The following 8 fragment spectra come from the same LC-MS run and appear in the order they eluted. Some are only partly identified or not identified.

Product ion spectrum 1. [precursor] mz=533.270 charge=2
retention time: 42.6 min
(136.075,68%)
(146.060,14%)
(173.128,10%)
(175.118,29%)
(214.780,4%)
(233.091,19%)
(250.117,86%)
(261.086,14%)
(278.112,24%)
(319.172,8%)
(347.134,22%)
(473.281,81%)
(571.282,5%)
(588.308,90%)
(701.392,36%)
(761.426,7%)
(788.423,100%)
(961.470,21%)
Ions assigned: y1 = 175.118; y4 = 473.281; y5 = 588.308; y6 = 701.392; y7 = 788.423; b2 = 278.112; y5-NH3 = 571.282; b2-NH3 = 261.086; b3-H2O = 347.134; a2 = 250.117; imm. Y = 136.075
Top candidate: NYSIN[Deamidated]ANLR (prob. 0.95)
Formula: C45H72N14O16 | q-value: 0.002

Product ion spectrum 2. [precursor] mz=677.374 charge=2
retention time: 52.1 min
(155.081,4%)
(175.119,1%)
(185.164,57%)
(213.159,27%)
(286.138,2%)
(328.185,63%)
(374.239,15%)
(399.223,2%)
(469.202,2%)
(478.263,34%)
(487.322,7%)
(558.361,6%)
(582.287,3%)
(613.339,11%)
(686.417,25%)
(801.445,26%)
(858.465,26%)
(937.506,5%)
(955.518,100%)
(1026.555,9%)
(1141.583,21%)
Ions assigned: y4 = 374.239; y5 = 487.322; y6 = 558.361; y8 = 686.417; y9 = 801.445; y10 = 858.465; y11 = 955.518; y11++ = 478.263; y12 = 1026.555; y13 = 1141.583; b2 = 213.159; b3 = 328.185; b4 = 399.223; a2 = 185.164; int PG = 155.081; int VN[Deamidated]A = 286.138; int PGN[Deamidated]GAA = 469.202
Top candidate: LVN[Deamidated]APGN[Deamidated]GAAIGGLK (prob. 0.99)
Formula: C59H100N16O20

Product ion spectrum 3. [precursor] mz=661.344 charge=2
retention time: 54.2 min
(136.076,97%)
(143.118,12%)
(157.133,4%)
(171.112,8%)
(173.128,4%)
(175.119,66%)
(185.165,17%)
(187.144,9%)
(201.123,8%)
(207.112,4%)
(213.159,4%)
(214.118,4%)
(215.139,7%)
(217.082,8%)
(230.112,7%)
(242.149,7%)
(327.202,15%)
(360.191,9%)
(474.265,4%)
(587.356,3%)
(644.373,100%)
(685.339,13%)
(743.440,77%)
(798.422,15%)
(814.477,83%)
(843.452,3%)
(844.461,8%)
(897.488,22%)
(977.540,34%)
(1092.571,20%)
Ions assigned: y1 = 175.119; y4 = 474.265; y5 = 587.356; y6 = 644.373; y7 = 743.440; y8 = 814.477; y9 = 977.540; y10 = 1092.571; b3 = 230.112; int AV-CO = 143.118; int AV = 171.112; int TN[Deamidated] = 217.082; int GLA = 242.149; imm. Y = 136.076
Top candidate: GATN[Deamidated]YAVGLAVQ[Deamidated]R (prob. 0.99)
Formula: C57H92N16O20

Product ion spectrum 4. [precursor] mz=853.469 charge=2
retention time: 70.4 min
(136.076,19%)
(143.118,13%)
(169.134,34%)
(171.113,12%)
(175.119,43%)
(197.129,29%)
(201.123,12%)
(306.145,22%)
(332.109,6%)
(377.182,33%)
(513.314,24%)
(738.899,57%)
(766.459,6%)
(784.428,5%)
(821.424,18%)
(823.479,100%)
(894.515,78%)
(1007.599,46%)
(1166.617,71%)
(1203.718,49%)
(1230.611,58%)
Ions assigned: y1 = 175.119; y5 = 513.314; y8 = 766.459; y9 = 823.479; y10 = 894.515; y11 = 1007.599; y13 = 1203.718; b2 = 171.113; a2 = 143.118; int PV-CO = 169.134; int PV = 197.129; int TDD = 332.109
Top candidate: GLTDDPVLAGGPVPLGAR isolated at M+1 (prob. 0.90)
Formula: C75H125N21O24 | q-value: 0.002

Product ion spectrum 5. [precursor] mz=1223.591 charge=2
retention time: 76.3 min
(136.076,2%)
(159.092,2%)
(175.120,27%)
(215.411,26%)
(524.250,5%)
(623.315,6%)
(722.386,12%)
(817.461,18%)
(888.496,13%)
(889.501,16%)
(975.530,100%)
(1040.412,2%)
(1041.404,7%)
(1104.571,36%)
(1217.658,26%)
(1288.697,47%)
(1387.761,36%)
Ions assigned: y1 = 175.120; y4 = 524.250; y5 = 623.315; y6 = 722.386; y9 = 975.530; y10 = 1104.571; y11 = 1217.658; y12 = 1288.697; y13 = 1387.761; b9-H2O = 1040.412; b9-NH3 = 1041.404; imm. Y = 136.076; imm. W = 159.092
Top candidate: EQWDDGNNVVALEPGVVVAYDR isolated at M+1 (prob. 0.85)
Formula: C107H161N29O37 | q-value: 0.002

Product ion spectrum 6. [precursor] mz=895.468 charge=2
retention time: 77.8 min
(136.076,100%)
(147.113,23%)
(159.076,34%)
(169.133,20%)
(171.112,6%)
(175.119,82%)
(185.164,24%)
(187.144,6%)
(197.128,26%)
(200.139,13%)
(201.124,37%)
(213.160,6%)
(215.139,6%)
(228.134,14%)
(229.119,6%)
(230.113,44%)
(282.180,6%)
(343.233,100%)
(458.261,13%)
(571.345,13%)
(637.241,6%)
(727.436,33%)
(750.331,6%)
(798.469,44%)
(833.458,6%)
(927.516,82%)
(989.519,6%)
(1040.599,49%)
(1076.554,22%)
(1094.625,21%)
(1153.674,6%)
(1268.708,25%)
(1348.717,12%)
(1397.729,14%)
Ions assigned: y1 = 147.113; y3 = 343.233; y4 = 458.261; y5 = 571.345; y7 = 727.436; y8 = 798.469; y9 = 927.516; y10 = 1040.599; y11 = 1153.674; y12 = 1268.708; b2 = 159.076; b3 = 230.113; b6 = 637.241; b7 = 750.331; int PV-CO = 169.133; int VI-CO = 185.164; int PV = 197.128; int N[Deamidated]L-CO = 201.124; int VI = 213.160; int AGV = 228.134; int N[Deamidated]L = 229.119; imm. Y = 136.076
Top candidate: TGAYEN[Deamidated]LIEAGVIDPVK (prob. 0.99)
Formula: C80H128N18O28 | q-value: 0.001

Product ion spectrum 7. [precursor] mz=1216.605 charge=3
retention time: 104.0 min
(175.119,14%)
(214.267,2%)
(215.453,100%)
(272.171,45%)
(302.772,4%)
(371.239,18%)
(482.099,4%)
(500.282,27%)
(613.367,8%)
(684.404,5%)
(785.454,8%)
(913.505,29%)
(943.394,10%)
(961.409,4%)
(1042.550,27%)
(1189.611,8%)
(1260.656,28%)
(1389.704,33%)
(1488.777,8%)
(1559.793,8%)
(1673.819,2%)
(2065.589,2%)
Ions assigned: y1 = 175.119; y2 = 272.171; y3 = 371.239; y4 = 500.282; y5 = 613.367; y6 = 684.404; y7 = 785.454; y9 = 913.505; y10 = 1042.550; y11 = 1189.611; y12 = 1260.656; y13 = 1389.704; y14 = 1488.777; y15 = 1559.793; b10 = 961.409; b10-H2O = 943.394
Top candidate: TVDPADSSSTPVIQLETAM[Oxidation]GAAVEAFEGATAIEVPR isolated at M+1 (prob. 0.90)
Formula: C156H252N40O58S | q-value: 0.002

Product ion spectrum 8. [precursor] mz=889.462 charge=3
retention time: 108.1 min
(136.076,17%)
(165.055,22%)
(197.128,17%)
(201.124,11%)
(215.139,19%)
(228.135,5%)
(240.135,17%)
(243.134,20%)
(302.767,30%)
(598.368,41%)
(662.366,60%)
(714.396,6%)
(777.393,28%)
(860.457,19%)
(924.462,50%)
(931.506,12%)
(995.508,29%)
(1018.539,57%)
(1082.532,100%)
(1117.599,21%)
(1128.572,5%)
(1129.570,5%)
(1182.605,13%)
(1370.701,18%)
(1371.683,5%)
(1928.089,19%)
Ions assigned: y6 = 662.366; y7 = 777.393; y8 = 924.462; y10 = 1082.532; b2 = 243.134; b9 = 995.508; b12 = 1370.701; y6-CH4SO = 598.368; y8-CH4SO = 860.457; y9-CH4SO = 931.506; y10-CH4SO = 1018.539; y11-CH4SO = 1117.599; a2 = 215.139; int NL = 228.135
Top candidate: IEKPQAVDNLFDIVSAFDGIM[Oxidation]VAR isolated at M+2 (prob. 0.55); alternatively IEKPQAVDN[Deamidated]LFDIVSAFDGIM[Oxidation]VAR isolated at M+1 (prob. 0.25); alternatively IEKPQ[Deamidated]AVDNLFDIVSAFDGIM[Oxidation]VAR isolated at M+1 (prob. 0.10)
Deamidation and a 13C precursor both add about 1 Da.

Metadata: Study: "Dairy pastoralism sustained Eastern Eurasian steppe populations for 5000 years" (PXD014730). Sample details: organism: Homo sapiens (ancient); material: dental calculus; extract: demineralized, SP3 protein extraction. Peptides were produced with trypsin as the protease. Note that the instrument was Q Exactive.